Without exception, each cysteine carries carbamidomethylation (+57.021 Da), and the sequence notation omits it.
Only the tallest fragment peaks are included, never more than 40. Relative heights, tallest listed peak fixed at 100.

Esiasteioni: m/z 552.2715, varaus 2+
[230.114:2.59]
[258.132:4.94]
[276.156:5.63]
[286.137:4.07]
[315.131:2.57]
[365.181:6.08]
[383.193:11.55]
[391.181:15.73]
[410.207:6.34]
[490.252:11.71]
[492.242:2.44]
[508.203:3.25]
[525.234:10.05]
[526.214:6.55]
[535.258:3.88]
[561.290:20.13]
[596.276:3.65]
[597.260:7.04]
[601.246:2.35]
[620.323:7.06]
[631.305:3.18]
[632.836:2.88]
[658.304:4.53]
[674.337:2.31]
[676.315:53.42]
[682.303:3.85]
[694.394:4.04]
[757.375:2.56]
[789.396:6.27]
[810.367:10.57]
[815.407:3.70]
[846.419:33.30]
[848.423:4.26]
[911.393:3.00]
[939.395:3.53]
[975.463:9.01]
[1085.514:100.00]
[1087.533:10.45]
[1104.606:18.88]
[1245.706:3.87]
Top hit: QEGIDAVDEK
Confidence in the match: strong
Other contenders: none in contention
Mods: none | Theoretical neutral mass: 1102.5142 Da | Error: +12.9 ppm | Intensity explained: 50% | Bond coverage: 8 of 9 | Specificity: one end was not made by the enzyme
Annotation:
[230.114:2.59] a2
[258.132:4.94] ?
[276.156:5.63] y2
[286.137:4.07] ?
[315.131:2.57] b3
[365.181:6.08] ?
[383.193:11.55] ?
[391.181:15.73] y3
[410.207:6.34] b4-18
[490.252:11.71] y4
[492.242:2.44] ?
[508.203:3.25] ?
[525.234:10.05] b5-18
[526.214:6.55] b5-17
[535.258:3.88] ?
[561.290:20.13] y5
[596.276:3.65] b6-18
[597.260:7.04] b6-17
[601.246:2.35] ?
[620.323:7.06] ?
[631.305:3.18] ?
[632.836:2.88] ?
[658.304:4.53] y6-18
[674.337:2.31] ?
[676.315:53.42] y6
[682.303:3.85] ?
[694.394:4.04] ?
[757.375:2.56] ?
[789.396:6.27] y7
[810.367:10.57] b8-18
[815.407:3.70] ?
[846.419:33.30] y8
[848.423:4.26] ?
[911.393:3.00] ?
[939.395:3.53] b9-18
[975.463:9.01] y9
[1085.514:100.00] ?
[1087.533:10.45] ?
[1104.606:18.88] ?
[1245.706:3.87] ?

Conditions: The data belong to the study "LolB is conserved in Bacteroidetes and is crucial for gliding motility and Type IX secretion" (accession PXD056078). Organism(s): Flavobacterium johnsoniae. The protein sample was treated with trypsin for digestion. MS instrument: timsTOF Pro.